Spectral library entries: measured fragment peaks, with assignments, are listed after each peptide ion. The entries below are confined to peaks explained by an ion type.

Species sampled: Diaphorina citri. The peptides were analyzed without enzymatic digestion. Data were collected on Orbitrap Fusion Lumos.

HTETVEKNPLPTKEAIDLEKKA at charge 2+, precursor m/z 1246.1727
110.07	13	imm(H)
218.15	13	y2+
239.11	20	b2+
257.20	11	int(KK)
346.24	32	y3+
368.16	12	b3+
451.19	11	b4-H2O+
469.20	11	b4+
475.29	10	y4+
550.26	22	b5-H2O+
568.27	24	b5+
588.37	41	y5+
679.30	12	b6-H2O+
697.32	46	b6+
703.39	19	y6+
807.40	8	b7-H2O+
825.41	49	b7+
887.52	14	y8+
921.44	59	b8-H2O+
939.45	38	b8+
952.49	20	b17++
1009.04	17	b18++
1062.59	11	y19++
1065.05	10	b19-NH3++
1073.55	45	b19++
1121.59	9	a10+
1127.13	11	y20++
1127.62	17	y10-NH3+
1128.60	14	b20-H2O++
1137.61	66	b20++
1149.59	54	b10+
1192.66	21	b21-H2O++
1193.14	28	b21-NH3++
1201.66	100	b21++
1237.17	89	parent-H2O++
1342.75	48	y12+
1552.89	51	y14+
1666.93	25	y15+
1795.04	12	y16+
1903.98	14	b17+
Certainty: very high, 99%

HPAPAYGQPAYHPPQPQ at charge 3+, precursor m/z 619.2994
101.07	13	imm(Q)
110.07	33	imm(H)
136.08	52	imm(Y)
147.08	20	y1+
226.12	11	y2-H2O+
227.10	18	y2-NH3+
235.12	23	b2+
240.13	18	int(APA)
244.13	100	y2+
283.14	12	int(GQP)
288.15	24	b3-H2O+
323.17	22	int(PPQ)
474.25	27	b5+
566.29	39	y5+
637.31	16	b6+
694.32	11	b7+
797.89	10	b15-H2O++
822.39	18	b8+
1034.51	25	y9+
Certainty: very high, 99%

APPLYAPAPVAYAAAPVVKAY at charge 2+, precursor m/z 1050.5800
136.08	14	imm(Y)
141.10	44	a2+
169.10	49	b2+
169.13	12	int(PV-CO)
183.15	15	int(PL-CO)
195.11	10	int(PP)
197.13	19	int(PV)
211.14	16	int(PL)
228.17	16	int(VK)
266.15	41	b3+
268.16	11	int(APV)
296.19	11	int(PVV)
308.20	28	int(PPL)
351.24	17	a4+
374.21	14	int(PLY)
379.23	33	b4+
381.21	19	y3+
424.29	12	int(PVVK)
436.25	12	int(PAPVA)
445.24	15	int(PLYA)
471.26	30	int(PPLY)
480.28	10	y4+
495.33	16	int(PVVKA)
502.27	10	int(PVAYA)
514.30	33	a5+
542.30	89	b5+
573.30	9	int(PVAYAA)
585.34	44	a6+
599.31	13	int(PAPVAY)
613.33	100	b6+
676.40	38	y6+
710.39	12	b7+
747.44	18	y7+
781.42	15	b8+
1015.06	23	y20++
1052.57	9	y10+
1319.74	31	y13+
1353.71	13	b14+
1424.75	13	b15+
1487.82	100	y15+
1558.86	36	y16+
1721.92	13	y17+
1932.06	16	y19+
Certainty: very high, 99%

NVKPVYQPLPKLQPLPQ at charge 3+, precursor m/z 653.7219
101.07	3	imm(Q)
130.05	4	y1-NH3+
136.08	7	imm(Y)
147.08	21	y1+
186.12	13	a2+
214.12	8	b2+
226.12	5	y2-H2O+
227.10	7	y2-NH3+
244.13	100	y2+
415.23	5	b7++
454.27	3	y4+
467.30	5	int(PKLQ)
488.26	4	int(PVYQ)
538.34	4	b5+
677.44	21	int(PLPKLQ)
698.39	3	int(PVYQPL)
701.40	6	b6+
753.45	6	b13++
829.46	12	b7+
858.52	3	b15++
920.56	9	y8+
1039.60	8	b9+
1130.71	3	y10+
Certainty: very high, 99%

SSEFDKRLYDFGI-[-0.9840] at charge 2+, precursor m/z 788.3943
102.05	67	imm(E)
120.08	100	imm(F)
131.12	20	y1+
136.08	81	imm(Y)
147.08	43	a2+
157.06	45	b2-H2O+
175.07	52	b2+
189.09	17	int(SE-CO)
205.10	18	int(FG)
217.08	24	int(SE)
235.11	21	int(FD-CO)
263.10	18	int(FD)
286.10	91	b3-H2O+
304.11	41	b3+
320.12	24	int(DFG)
563.78	20	b9++
621.29	70	b10++
714.33	20	b12-H2O++
723.33	54	b12++
779.87	28	parent-NH3++
850.41	20	b7+
882.47	17	y7+
963.48	21	b8+
1010.57	33	y8+
1108.56	17	y9-NH3+
1125.59	22	y9+
1126.57	25	b9+
1241.57	48	b10+
1272.66	23	y10+
1445.67	66	b12+
Certainty: very high, 99%